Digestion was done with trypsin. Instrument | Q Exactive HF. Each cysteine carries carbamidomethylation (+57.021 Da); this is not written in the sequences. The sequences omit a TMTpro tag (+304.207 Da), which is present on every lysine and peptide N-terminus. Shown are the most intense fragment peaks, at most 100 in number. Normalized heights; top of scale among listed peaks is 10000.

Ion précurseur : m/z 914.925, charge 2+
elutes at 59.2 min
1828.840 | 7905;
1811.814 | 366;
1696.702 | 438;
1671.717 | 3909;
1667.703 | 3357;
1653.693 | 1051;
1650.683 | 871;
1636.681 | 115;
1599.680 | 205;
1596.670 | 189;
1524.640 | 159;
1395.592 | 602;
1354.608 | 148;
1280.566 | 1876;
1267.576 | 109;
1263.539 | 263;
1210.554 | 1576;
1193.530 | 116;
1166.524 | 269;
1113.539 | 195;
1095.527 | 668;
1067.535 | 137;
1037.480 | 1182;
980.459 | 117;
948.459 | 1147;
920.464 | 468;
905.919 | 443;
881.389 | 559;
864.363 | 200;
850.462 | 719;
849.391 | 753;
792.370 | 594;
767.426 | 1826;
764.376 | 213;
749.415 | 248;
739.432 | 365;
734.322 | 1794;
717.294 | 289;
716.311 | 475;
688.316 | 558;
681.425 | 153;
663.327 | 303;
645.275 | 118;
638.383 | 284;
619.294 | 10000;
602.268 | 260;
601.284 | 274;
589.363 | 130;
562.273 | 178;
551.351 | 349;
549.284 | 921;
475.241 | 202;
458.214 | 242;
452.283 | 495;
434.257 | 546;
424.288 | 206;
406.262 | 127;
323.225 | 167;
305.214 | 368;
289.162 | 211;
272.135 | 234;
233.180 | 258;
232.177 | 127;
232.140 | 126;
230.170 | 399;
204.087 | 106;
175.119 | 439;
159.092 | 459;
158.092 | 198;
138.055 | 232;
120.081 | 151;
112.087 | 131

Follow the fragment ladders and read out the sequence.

The precursor at m/z 914.925, charge 2+, has a neutral mass of 1827.835 Da.

Reading the y ions from the C-terminus, with water plus a proton (19.018) as the start:
y1 175.119: +156.101 = R
y2 232.140: +57.021 = G
y3 289.162: +57.022 = G
y4 475.241: +186.079 = W
y5 562.273: +87.032 = S
y6 619.294: +57.021 = G
y7 734.322: +115.028 = possibly D
y8 881.389: +147.067 = F
y9 980.459: +99.070 = V
y10 1037.480: +57.021 = G
y11 1166.524: +129.044 = E
y12 1280.566: +114.042 = N
y13 1395.592: +115.026 = D
Remainder from the last y ion to MH+: 433.25 = E with the terminal +304.21

Take a proton (1.007) as the start and read the b series from the N-terminus:
b1 434.257: +433.250 = E with the terminal +304.21
b2 549.284: +115.027 = D
b3 663.327: +114.043 = N
b4 792.370: +129.043 = E
b5 849.391: +57.021 = G
b6 948.459: +99.068 = V
b7 1095.527: +147.068 = F
b8 1210.554: +115.027 = possibly D
b9 1267.576: +57.022 = G
b10 1354.608: +87.032 = S

From these steps alone: EDNEGVF[115.027]GSWGGR.

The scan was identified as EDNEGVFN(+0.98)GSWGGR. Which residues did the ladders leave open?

Gap 115.027 -> N(+0.98) (115.027)
The peptide's calculated mass is 1827.835 Da.

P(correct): 0.99
Peak labels: 112.087 R-NH3 immonium, 120.081 F immonium, 158.092 y1-NH3, 159.092 W immonium, 175.119 y1, 232.140 y2, 272.135 y3-NH3, 289.162 y3, 305.214 whole tag, 406.262 a1, 434.257 b1, 458.214 y4-NH3, 475.241 y4, 549.284 b2, 562.273 y5, 601.284 y6-H2O, 602.268 y6-NH3, 619.294 y6, 663.327 b3, 716.311 y7-H2O, 717.294 y7-NH3, 734.322 y7, 764.376 a4, 792.370 b4, 849.391 b5, 864.363 y8-NH3, 881.389 y8, 905.919 prec-H2O^2, 920.464 a6, 948.459 b6, 980.459 y9, 1037.480 y10, 1067.535 a7, 1095.527 b7, 1166.524 y11, 1193.530 b8-NH3, 1210.554 b8, 1263.539 y12-NH3, 1267.576 b9, 1280.566 y12, 1354.608 b10, 1395.592 y13, 1828.840 prec